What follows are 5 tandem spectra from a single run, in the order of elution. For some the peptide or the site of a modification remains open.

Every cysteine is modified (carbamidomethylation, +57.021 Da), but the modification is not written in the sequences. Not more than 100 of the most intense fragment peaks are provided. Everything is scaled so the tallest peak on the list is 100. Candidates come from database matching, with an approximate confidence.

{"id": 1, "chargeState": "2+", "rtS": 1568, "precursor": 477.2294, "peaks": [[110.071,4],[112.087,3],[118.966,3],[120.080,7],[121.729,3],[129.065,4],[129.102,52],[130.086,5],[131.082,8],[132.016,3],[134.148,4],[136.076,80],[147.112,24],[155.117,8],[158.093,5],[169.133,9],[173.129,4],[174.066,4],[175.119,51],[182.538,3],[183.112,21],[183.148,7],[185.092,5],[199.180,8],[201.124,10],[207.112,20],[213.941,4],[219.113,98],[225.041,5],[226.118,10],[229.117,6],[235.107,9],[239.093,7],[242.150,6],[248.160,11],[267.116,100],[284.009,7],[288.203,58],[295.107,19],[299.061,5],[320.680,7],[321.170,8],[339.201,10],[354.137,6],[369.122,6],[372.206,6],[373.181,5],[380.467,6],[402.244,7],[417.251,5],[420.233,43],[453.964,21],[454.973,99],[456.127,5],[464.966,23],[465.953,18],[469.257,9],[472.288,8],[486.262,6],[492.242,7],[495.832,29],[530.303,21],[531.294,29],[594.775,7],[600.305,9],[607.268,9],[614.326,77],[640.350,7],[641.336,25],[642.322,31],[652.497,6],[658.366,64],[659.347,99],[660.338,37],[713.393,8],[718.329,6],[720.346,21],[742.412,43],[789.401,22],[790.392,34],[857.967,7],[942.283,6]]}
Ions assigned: 175.119 is y1 +R; 288.203 is y2 +I; 402.244 is y3 +N; 530.303 is y4 +Q; 659.347 is y5 +Q[Deamidated]; 790.392 is y6 +M; 295.107 is b2 +YM; 158.093 is y1-NH3; 642.322 is y5-NH3; 267.116 is a2; 112.087 is Imm-R-NH3; 136.076 is Imm-Y
First choice: YMQ[Deamidated]QNIR (weak); alternatively YMQQ[Deamidated]NIR (weak); alternatively YMQQN[Deamidated]IR (very weak)
Same sequence; the site is what is uncertain.
From protein: Cadherin-2 (CDH2, P19022)
Neutral mass: 952.444 Da

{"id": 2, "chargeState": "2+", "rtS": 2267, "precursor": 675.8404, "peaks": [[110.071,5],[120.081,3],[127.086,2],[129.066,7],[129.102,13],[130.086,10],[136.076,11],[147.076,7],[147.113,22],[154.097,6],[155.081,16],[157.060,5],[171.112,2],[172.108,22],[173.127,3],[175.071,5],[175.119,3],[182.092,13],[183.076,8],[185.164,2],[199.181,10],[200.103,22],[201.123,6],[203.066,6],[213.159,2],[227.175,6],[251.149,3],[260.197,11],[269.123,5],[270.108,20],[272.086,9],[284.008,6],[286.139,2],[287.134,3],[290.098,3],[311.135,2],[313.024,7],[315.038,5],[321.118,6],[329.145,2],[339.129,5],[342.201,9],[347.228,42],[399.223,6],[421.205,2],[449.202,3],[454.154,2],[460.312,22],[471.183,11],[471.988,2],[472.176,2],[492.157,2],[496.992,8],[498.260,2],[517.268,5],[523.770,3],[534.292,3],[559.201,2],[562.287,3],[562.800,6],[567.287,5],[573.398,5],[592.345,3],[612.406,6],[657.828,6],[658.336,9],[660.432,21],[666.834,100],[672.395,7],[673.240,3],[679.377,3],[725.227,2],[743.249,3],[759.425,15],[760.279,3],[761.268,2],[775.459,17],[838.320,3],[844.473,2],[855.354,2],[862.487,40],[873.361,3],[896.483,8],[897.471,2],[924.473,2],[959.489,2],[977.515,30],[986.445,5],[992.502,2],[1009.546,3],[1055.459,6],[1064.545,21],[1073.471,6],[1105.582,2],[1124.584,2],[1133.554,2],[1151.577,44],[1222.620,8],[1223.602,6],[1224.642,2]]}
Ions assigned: 147.113 is y1 +K; 260.197 is y2 +L; 347.228 is y3 +S; 460.312 is y4 +L; 573.398 is y5 +I; 660.432 is y6 +S; 775.459 is y7 +D; 862.487 is y8 +S; 977.515 is y9 +D; 1064.545 is y10 +S; 1151.577 is y11 +S; 1222.620 is y12 +A; 200.103 is b2 +QA; 287.134 is b3 +S; 129.102 is y1-H2O; 130.086 is y1-NH3; 844.473 is y8-H2O; 523.770 is y10-H2O^2+; 567.287 is y11-H2O^2+; 182.092 is b2-H2O; 183.076 is b2-NH3; 269.123 is b3-H2O; 270.108 is b3-NH3; 471.183 is b5-H2O; 559.201 is b6-NH3; 673.240 is b7-H2O; 760.279 is b8-H2O; 873.361 is b9-H2O; 986.445 is b10-H2O; 1073.471 is b11-H2O; 172.108 is a2; 666.834 is parent-H2O^2+; 147.076 is internal SS-CO; 157.060 is internal SS-H2O; 173.127 is internal SI-CO; 175.071 is internal SS; 199.181 is internal IL-CO; 201.123 is internal SI; 203.066 is internal SD; 227.175 is internal IL; 272.086 is internal SSD-H2O; 290.098 is internal SSD
First choice: QASSDSDSILSLK (very strong)
Molecular formula: C55H95N15O24
Mass error: -0.9 ppm
Explained intensity: 70%
From protein: Adenomatous polyposis coli protein (APC, P25054)
Neutral mass: 1349.666 Da

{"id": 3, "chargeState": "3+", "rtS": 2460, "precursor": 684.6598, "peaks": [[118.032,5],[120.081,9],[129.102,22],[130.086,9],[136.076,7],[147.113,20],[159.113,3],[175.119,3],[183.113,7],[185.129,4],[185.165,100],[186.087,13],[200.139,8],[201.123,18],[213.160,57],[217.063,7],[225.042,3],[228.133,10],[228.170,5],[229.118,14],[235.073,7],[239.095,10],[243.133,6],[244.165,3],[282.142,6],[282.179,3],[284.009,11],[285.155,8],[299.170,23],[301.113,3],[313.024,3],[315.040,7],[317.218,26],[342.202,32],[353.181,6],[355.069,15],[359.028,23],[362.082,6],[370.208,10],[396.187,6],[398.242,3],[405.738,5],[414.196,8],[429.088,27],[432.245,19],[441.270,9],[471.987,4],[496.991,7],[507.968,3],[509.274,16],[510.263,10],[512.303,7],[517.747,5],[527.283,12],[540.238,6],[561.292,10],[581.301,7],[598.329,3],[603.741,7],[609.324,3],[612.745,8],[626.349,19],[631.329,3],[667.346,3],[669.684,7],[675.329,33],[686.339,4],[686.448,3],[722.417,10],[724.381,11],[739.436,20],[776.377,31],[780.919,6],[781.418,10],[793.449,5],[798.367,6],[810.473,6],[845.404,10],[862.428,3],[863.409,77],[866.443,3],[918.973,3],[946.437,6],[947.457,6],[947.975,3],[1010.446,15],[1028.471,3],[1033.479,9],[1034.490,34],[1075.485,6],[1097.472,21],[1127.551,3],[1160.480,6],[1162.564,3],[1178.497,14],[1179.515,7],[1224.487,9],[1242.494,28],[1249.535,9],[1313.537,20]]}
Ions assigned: 147.113 is y1 +K; 317.218 is y3 +GI; 159.113 is y3^2+; 432.245 is y4 +D; 561.292 is y5 +E; 675.329 is y6 +N; 776.377 is y7 +T; 863.409 is y8 +S; 213.160 is b2 +LV; 342.202 is b3 +E; 441.270 is b4 +V; 512.303 is b5 +A; 626.349 is b6 +N; 739.436 is b7 +L; 810.473 is b8 +A; 129.102 is y1-H2O; 130.086 is y1-NH3; 845.404 is y8-H2O; 1224.487 is y11-NH3; 612.745 is y11-NH3^2+; 609.324 is b6-NH3; 793.449 is b8-NH3; 185.165 is a2; 185.129 is internal LA; 186.087 is internal AN; 200.139 is internal NL-CO; 201.123 is internal VE-CO; 228.133 is internal NL; 229.118 is internal VE; 285.155 is internal VAN; 299.170 is internal ANL; 370.208 is internal ANLA; 398.242 is internal VANL; 414.196 is internal EVAN
First choice: LVEVANLACSMSTNEDGIK selected as M+1 (strong)
Molecular formula: C84H143N23O32S2
Explained intensity: 55%
From protein: Catenin alpha-3 (CTNNA3, Q9UI47)
Neutral mass: 2050.958 Da (M+1 peak)

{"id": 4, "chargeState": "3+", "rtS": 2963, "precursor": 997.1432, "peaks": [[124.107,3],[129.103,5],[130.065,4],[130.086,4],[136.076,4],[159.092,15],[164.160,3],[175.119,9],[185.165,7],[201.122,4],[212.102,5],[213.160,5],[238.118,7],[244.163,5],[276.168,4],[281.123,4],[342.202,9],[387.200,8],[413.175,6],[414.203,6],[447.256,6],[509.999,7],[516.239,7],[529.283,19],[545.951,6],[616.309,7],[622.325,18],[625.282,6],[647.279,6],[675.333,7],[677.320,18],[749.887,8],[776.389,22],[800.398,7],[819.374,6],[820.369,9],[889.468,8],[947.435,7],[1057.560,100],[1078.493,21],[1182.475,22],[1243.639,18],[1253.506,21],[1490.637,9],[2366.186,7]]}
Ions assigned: 175.119 is y1 +R; 677.320 is y6; 776.389 is y7 +V; 889.468 is y8 +L; 1057.560 is y10 +PA; 529.283 is y10^2+; 1243.639 is y11 +W; 622.325 is y11^2+; 749.887 is y14^2+ +PSA; 616.309 is b7; 1078.493 is b11; 947.435 is b10-NH3; 185.165 is internal LV-CO; 212.102 is internal NP; 213.160 is internal LV; 159.092 is Imm-W
First choice: IGPGSGFSNFNPN[Deamidated]SNPSAWPALVQEGTSR (very weak); alternatively IGPGSGFSNFNPNSN[Deamidated]PSAWPALVQEGTSR (very weak); alternatively IGPGSGFSNFNPNSNPSAWPALVQEGTSR selected as M+1 (very weak)
From protein: Trinucleotide repeat-containing gene 6B protein (TNRC6B, Q9UPQ9)
Neutral mass: 2988.408 Da

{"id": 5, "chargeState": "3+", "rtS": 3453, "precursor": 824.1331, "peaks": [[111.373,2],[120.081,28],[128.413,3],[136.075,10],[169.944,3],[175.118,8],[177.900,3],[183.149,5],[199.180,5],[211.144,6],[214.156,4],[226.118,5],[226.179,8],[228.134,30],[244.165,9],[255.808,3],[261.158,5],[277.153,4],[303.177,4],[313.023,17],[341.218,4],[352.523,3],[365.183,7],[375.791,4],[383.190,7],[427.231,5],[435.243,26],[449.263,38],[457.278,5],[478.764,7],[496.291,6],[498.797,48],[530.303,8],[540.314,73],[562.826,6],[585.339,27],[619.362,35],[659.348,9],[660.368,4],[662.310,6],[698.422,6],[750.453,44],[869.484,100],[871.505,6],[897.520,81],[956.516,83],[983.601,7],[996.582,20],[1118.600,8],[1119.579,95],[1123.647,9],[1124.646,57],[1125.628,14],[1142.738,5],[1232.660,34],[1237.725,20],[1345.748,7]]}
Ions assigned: 175.118 is y1 +R; 303.177 is y2 +Q; 530.303 is y4 +NI; 659.348 is y5 +E; 869.484 is y7 +PI; 435.243 is y7^2+; 956.516 is y8 +S; 478.764 is y8^2+; 1119.579 is y9 +Y; 1232.660 is y10 +L; 1345.748 is y11 +L; 1125.628 is b10; 341.218 is internal VQL; 457.278 is internal PLFV; 585.339 is internal PLFVQ; 698.422 is internal PLFVQL; 120.081 is Imm-F; 136.075 is Imm-Y
First choice: [Acetyl]-GLNTIPLFVQLLYSPIENIQR (strong)
Molecular formula: C115H184N28O32
Mass error: +5.8 ppm
Explained intensity: 44%
From protein: Catenin beta-1 (CTNNB1, P35222)
Neutral mass: 2469.377 Da

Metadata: The analysed material came from Homo sapiens. Peptides were generated by digestion with trypsin. Tandem mass spectra were obtained by HCD.